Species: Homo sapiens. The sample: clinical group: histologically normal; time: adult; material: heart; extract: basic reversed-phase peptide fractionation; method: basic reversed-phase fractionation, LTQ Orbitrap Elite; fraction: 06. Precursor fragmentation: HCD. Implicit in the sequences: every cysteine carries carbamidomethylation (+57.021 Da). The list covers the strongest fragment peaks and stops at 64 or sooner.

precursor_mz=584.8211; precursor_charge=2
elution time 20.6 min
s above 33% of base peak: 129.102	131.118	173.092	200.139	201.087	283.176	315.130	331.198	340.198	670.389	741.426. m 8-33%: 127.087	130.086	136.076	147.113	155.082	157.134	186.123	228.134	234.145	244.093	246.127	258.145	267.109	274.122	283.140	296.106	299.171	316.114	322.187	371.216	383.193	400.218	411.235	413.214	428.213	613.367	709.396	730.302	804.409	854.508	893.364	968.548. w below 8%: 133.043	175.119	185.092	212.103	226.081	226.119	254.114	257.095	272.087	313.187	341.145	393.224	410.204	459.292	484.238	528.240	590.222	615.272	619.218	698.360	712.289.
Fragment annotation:
- y1 +K, 147.113
- y2 +S, 234.145
- y3 +P, 331.198
- y4 +K, 459.292
- y6 +PG, 613.367
- y7 +G, 670.389
- y8 +A, 741.426
- y8++, 371.216
- y9 +L, 854.508
- y10 +N, 968.548
- b2 +AE, 201.087
- b3 +N, 315.130
- b4 +L, 428.213
- y1-H2O, 129.102
- y1-NH3, 130.086
- y3-H2O, 313.187
- b4-H2O, 410.204
- a2, 173.092
- a4, 400.218
- GP-CO internal, 127.087
- GP internal, 155.082
- PS internal, 185.092
- GK internal, 186.123
- NL-CO internal, 200.139
- GPG internal, 212.103
- EN-H2O internal, 226.081
- AGP internal, 226.119
- NL internal, 228.134
- EN internal, 244.093
- AGPG internal, 283.140
- PGK internal, 283.176
- NLA internal, 299.171
- GPGK internal, 340.198
Rank 1: AENLAGPGKPSK
Certainty: 99%
Close rivals: none
PTMs: none
Theoretical neutral mass: 1167.6248 Da
Backbone bonds with an ion: 9 of 11
Protein match: Titin (TTN, Q8WZ42)
Protein positions: 14886-14897
Measured neutral mass: 1167.628 Da